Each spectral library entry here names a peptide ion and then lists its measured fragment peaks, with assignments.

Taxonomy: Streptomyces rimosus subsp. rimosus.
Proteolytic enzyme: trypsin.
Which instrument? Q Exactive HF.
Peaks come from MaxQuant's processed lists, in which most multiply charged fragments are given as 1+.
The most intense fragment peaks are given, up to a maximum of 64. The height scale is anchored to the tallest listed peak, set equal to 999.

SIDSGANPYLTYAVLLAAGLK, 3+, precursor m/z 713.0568
* 147.113=104 y1
* 171.113=66 int. AV
* 173.129=999 a2
* 200.103=33 int. AAG
* 201.124=305 b2
* 203.067=40 int. DS
* 207.113=40 int. YA-CO
* 213.160=33 int. VL
* 229.119=45 int. ID
* 233.129=132 int. PY-CO
* 235.108=53 int. YA
* 237.124=91 int. TY-CO
* 242.077=48 int. DSG-H2O
* 243.109=33 int. GAN
* 260.089=44 int. DSG
* 260.198=43 y2
* 261.124=126 int. PY
* 265.118=55 int. TY
* 285.193=44
* 313.188=68 int. LAAG
* 316.152=95 b3
* 317.219=159 y3
* 330.138=40
* 331.125=47 int. DSGA
* 336.156=44 int. TYA
* 355.235=37
* 374.211=80 int. PYL
* 388.257=237 y4
* 398.277=33
* 426.272=41
* 445.170=83
* 457.245=98
* 459.294=346 y5
* 475.258=49 int. PYLT
* 513.231=51 b6-H2O
* 531.240=45 b6
* 539.358=33
* 571.291=33
* 572.378=406 y6
* 627.272=60 b7-H2O
* 628.263=45 b7-NH3
* 630.387=41
* 645.283=185 b7
* 685.462=472 y7
* 709.356=36 int. PYLTYA
* 742.338=71 b8
* 784.532=440 y8
* 818.378=43
* 855.568=504 y9
* 872.517=37
* 877.406=43 a9
* 901.405=55
* 905.402=103 b9
* 919.412=35
* 941.509=35
* 1018.642=272 y10
* 1101.515=127 b11-H2O
* 1119.693=350
* 1121.690=38
* 1232.766=207 y12
* 1264.588=36 b12-H2O
* 1412.783=46
* 1474.869=70 y14-H2O
* 1492.880=132 y14
Estimated confidence: 0.99

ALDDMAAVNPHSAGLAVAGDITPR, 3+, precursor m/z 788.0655
* 171.113=49 int. AV
* 175.119=78 y1
* 185.129=300 b2
* 214.119=79 int. VN
* 230.114=84
* 235.120=184 int. PH
* 255.146=65 y2-NH3
* 272.173=81 y2
* 300.153=191 b3
* 318.113=91 int. DMA
* 338.171=63
* 344.147=87 int. LDD
* 350.136=91
* 362.102=106 int. DDM
* 373.222=64 y3
* 389.150=61 int. DMAA
* 415.183=170 b4
* 433.140=177 int. DDMA
* 442.279=57
* 470.225=140
* 484.206=49
* 486.305=332 y4
* 504.177=171
* 546.226=53 b5
* 572.307=99
* 634.334=56
* 658.353=296 y6
* 677.341=65
* 729.388=427 y7
* 748.379=78
* 766.460=275
* 780.404=72
* 828.458=254 y8
* 847.443=66
* 899.496=369 y9
* 918.481=80
* 1012.587=79 y10
* 1014.484=76
* 1069.604=355 y11
* 1097.521=94
* 1127.646=228
* 1140.643=337 y12
* 1199.623=58
* 1227.674=619 y13
* 1249.655=49
* 1346.700=148
* 1346.714=280 y14-H2O
* 1348.726=59
* 1364.735=593 y14
* 1374.717=68
* 1443.776=155 y15-H2O
* 1461.786=999 y15
* 1463.773=56
* 1575.830=148 y16
* 1576.835=161 y16 M+1
* 1674.899=122 y17
* 1745.932=293 y18
* 1756.910=53
* 1816.972=350 y19
* 1948.017=138 y20
* 2063.038=127 y21
* 2089.136=92
* 2161.042=73 y22-NH3
* 2178.072=298 y22
Estimated confidence: 0.99